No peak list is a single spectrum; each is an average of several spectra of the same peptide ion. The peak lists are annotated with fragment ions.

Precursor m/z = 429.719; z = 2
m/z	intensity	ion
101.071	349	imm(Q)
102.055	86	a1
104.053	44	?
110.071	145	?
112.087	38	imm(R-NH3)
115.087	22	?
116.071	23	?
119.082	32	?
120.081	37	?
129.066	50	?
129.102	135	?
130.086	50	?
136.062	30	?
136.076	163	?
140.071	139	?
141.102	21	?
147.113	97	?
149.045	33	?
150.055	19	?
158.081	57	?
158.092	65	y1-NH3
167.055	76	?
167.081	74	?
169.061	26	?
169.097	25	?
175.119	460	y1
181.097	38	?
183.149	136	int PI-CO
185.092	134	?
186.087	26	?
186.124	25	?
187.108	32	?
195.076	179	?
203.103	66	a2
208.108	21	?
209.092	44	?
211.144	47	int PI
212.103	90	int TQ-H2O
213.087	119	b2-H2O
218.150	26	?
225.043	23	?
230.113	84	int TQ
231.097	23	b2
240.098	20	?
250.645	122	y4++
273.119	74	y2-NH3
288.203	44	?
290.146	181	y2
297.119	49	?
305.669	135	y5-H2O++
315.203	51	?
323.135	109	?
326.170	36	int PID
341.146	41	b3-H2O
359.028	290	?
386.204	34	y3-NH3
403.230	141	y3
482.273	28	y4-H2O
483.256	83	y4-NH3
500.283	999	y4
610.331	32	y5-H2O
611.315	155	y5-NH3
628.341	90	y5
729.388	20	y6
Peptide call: ETQPIDR
Estimated confidence: near certain, 99%
Molecular formula: C35H59N11O14; Matched intensity: 61%; Bond coverage: 6 of 6; Protein match: Protein YciN (yciN, P0AB61); Species: Escherichia coli

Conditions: Organism: Escherichia coli. Fragmentation method: HCD.